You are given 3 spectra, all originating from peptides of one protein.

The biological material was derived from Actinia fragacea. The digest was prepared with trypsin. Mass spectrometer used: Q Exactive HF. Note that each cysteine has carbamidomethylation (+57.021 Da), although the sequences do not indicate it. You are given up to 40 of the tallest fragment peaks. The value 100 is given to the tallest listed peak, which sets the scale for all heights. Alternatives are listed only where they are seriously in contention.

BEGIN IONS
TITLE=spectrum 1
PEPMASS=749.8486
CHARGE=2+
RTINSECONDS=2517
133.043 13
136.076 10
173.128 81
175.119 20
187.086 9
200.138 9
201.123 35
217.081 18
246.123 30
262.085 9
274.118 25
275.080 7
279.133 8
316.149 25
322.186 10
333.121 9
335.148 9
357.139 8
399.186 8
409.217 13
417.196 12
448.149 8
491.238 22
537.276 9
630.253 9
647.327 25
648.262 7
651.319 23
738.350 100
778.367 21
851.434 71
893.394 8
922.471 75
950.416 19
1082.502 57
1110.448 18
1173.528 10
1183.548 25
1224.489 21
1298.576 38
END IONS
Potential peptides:
1. SLDTCALSNQSFR, 99%
Peak annotations:
Imm-C(cam) 133.043
a2 173.128
y1 175.119
b2 201.123
int(DT) 217.081
int(TC) 262.085
b3 316.149
y2 322.186
int(TCA) 333.121
b4-H2O 399.186
y3 409.217
b4 417.196
int(DTCA) 448.149
y4 537.276
b6-H2O 630.253
b6 648.262
y5 651.319
y6 738.350
y7 851.434
y8 922.471
y9 1082.502
y10 1183.548
y11 1298.576
Further peaks fit a co-eluting peptide: SWNCGDMGVGVCR/2 at m/z 749.30, with b2 274.118, y2 335.148, y4 491.238, y6 647.327, y7 778.367, y8 893.394, y9 950.416, y10 1110.448, y11 1224.489

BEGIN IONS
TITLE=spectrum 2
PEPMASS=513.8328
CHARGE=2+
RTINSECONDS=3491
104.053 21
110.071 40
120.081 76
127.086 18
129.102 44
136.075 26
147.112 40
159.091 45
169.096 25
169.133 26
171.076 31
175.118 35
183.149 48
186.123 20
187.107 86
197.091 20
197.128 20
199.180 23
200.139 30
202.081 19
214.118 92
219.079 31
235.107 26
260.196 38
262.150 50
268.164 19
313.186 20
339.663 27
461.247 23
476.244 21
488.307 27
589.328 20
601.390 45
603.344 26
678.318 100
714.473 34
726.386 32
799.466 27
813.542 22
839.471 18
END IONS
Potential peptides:
1. VNVLIVELK, 99%
Peak annotations:
y1-H2O 129.102
y1 147.112
a2 186.123
b2-NH3 197.091
b2 214.118
y2 260.196
b3 313.186
y4 488.307
y5 601.390
y6 714.473
y7 813.542
Further peaks fit a co-eluting peptide: DVDMDSVVSNLDKDGHLHIEATR/5 at m/z 514.05, with y1 175.118, y4 476.244, y5 589.328, y6 726.386, y7 839.471

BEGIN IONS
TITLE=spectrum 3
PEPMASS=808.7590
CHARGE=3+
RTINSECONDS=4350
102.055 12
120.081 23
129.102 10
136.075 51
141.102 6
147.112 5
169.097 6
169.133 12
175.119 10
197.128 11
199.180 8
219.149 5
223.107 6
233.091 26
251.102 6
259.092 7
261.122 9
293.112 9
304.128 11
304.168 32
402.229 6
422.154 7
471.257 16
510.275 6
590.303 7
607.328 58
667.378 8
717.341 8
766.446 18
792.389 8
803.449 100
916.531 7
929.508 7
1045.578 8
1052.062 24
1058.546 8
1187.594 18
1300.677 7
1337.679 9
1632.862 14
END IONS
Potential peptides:
1. YSAPPYLPVVYEELPVPPTHR, 99%
Peak annotations:
Imm-E 102.055
Imm-Y 136.075
int(AP-CO) 141.102
int(AP) 169.097
int(PV-CO) 169.133
y1 175.119
int(PV) 197.128
a2 223.107
b2-H2O 233.091
b2 251.102
int(EE) 259.092
int(PY) 261.122
int(YE) 293.112
b3-H2O 304.128
y5^2 304.168
y7^2 402.229
int(YEE) 422.154
int(PPYL) 471.257
y4 510.275
y5-NH3 590.303
y5 607.328
int(PPYLPV) 667.378
int(PVVYEE) 717.341
b7 792.389
y7 803.449
y8 916.531
y9 1045.578
y18^2 1052.062
y11 1337.679
y14 1632.862

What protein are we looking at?
Dynein heavy chain, cytoplasmic (LOC116299720, A0A6P8I8B9, Actinia tenebrosa).